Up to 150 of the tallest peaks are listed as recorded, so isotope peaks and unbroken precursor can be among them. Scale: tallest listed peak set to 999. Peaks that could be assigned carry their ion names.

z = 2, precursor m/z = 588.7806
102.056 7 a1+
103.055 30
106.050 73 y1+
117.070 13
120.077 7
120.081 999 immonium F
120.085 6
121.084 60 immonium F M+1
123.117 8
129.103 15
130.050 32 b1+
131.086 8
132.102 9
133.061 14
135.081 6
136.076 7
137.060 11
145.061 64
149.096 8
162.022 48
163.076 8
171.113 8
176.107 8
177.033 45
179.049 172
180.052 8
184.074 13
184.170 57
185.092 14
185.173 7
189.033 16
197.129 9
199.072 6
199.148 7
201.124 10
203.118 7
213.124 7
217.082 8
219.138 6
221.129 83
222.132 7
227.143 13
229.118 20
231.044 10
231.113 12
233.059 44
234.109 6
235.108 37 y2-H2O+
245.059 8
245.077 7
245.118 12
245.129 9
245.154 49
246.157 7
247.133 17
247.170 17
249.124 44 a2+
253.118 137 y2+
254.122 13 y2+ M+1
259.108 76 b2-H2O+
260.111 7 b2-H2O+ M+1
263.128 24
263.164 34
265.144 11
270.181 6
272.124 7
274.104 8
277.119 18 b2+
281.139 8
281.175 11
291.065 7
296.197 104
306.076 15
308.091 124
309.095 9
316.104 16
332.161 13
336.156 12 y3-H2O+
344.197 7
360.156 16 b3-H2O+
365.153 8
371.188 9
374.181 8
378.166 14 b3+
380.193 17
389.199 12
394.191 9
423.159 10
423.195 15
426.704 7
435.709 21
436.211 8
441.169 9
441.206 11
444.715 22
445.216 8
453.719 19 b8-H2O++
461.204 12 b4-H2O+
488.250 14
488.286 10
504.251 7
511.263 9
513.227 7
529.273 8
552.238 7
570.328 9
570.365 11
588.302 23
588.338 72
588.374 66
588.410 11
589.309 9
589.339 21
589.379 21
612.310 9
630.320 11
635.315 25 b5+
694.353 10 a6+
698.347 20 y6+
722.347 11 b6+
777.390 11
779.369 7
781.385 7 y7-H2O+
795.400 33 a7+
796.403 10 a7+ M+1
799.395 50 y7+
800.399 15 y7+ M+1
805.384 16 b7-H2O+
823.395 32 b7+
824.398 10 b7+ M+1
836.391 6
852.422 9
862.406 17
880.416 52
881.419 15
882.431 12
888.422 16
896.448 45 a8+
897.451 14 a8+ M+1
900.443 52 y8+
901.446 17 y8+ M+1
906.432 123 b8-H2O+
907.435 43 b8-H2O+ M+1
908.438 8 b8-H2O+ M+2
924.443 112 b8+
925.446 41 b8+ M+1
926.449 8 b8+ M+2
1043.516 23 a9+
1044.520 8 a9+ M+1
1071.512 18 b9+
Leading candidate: [Acetyl]-SFTTRSTTFS
P(correct): 0.99
PTMs: acetylation on the N-terminus
Molecular formula: C51H77N13O19
Explained intensity: 53%
Protein: Keratin, type I cytoskeletal 18 (Krt18, P05784)
Taxon: Mus musculus
Observed mass: 1175.547 Da

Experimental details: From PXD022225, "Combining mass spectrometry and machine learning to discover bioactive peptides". The sample was taken from Mus musculus. Peptidome map of seven metabolically active mouse tissues (liver, muscle, ileum, brain, pancreas, epididymal and subcutaneous fat) from four diabetes-research mouse groups: leptin receptor-deficient db/db versus db/+ on C57BL/KS, and C57BL/6J on low-fat versus high-fat diet, with 12 animals per group. The data were used to train a machine learning model that ranks candidate bioactive peptides, some of which were then tested for function. Was there a digestion step? No, the peptides were measured without protease treatment. Fragmentation method: HCD.